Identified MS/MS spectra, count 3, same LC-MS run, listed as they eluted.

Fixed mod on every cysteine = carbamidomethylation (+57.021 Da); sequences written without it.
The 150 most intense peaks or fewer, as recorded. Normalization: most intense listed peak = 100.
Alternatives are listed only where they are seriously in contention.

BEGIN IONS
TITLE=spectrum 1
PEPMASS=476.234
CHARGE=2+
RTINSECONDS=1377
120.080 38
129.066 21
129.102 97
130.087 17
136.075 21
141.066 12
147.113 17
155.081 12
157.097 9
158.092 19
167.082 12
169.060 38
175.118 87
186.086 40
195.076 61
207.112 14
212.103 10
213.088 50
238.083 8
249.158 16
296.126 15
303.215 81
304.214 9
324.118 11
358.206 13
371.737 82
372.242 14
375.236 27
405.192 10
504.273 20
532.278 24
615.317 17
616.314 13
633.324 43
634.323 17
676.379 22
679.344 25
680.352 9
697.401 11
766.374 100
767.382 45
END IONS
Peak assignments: 175.118 [y1 +R] | 303.215 [y2 +K] | 532.278 [y4 +ND] | 679.344 [y5 +F] | 766.374 [y6 +S] | 186.086 [b2 +GQ] | 169.060 [b2-NH3] | 158.092 [a2] | 120.080 [imm(F)] | 680.352 [y5 isotope] | 767.382 [y6 isotope]
Potential peptides:
#1 GQSFNDKR	almost certain

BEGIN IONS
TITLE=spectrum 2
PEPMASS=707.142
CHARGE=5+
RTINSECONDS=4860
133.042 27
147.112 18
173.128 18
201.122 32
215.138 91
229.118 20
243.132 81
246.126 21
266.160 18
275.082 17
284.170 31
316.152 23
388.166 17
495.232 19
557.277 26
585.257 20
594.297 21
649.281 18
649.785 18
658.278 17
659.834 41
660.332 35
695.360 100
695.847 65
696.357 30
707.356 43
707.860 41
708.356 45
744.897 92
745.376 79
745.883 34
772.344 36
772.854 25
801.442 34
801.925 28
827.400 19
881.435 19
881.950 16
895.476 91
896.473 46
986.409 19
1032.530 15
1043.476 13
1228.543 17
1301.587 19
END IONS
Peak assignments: 147.112 [y1 +K] | 284.170 [y2 +H] | 557.277 [y4 +SW] | 895.476 [y7 +PQI] | 1032.530 [y8 +H] | 659.834 [y11 2+ +GQT] | 695.360 [y12 2+ +A] | 744.897 [y13 2+ +V] | 801.442 [y14 2+ +L] | 881.435 [y15 2+ +C] | 243.132 [b2 +IE] | 827.400 [b8] | 1043.476 [b10 +SE] | 1228.543 [b12 +GQ] | 658.278 [b13 2+ +S] | 772.344 [b15 2+ +LD] | 266.160 [y2-H2O] | 649.281 [b13-H2O 2+] | 215.138 [a2] | 173.128 [internal SL-CO] | 201.122 [internal SL] | 229.118 [internal LD] | 275.082 [internal NC] | 316.152 [internal VSE] | 388.166 [internal LNC] | 133.042 [imm(C(cam))] | 649.785 [b13-H2O 2+ isotope] | 660.332 [y11 2+ isotope] | 896.473 [y7 isotope]
Potential peptides:
#1 IESSSSHVSEGQSLDLNCLVAGQTHPQISWHK	highly likely

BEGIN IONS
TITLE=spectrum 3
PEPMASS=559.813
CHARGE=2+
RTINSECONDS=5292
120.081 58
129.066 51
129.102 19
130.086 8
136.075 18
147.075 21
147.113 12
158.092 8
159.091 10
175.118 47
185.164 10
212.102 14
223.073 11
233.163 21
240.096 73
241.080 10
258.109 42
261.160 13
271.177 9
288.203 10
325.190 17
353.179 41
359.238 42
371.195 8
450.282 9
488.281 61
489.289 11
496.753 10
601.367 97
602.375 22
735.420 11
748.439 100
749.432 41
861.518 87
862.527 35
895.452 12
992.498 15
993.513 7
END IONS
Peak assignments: 175.118 [y1 +R] | 288.203 [y2 +I] | 359.238 [y3 +A] | 488.281 [y4 +E] | 601.367 [y5 +L] | 748.439 [y6 +F] | 861.518 [y7 +L] | 258.109 [b2 +EQ] | 371.195 [b3 +L] | 158.092 [y1-NH3] | 271.177 [y2-NH3] | 240.096 [b2-H2O] | 241.080 [b2-NH3] | 353.179 [b3-H2O] | 233.163 [internal LF-CO] | 261.160 [internal LF] | 120.081 [imm(F)] | 602.375 [y5 isotope] | 862.527 [y7 isotope]
Potential peptides:
#1 EQLFLEAIR	almost certain

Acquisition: The sample comes from Rattus norvegicus. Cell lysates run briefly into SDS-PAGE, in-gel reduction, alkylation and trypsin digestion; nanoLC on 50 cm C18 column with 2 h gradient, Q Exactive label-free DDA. The proteins had been digested by trypsin. Mass spectrometer: Q Exactive.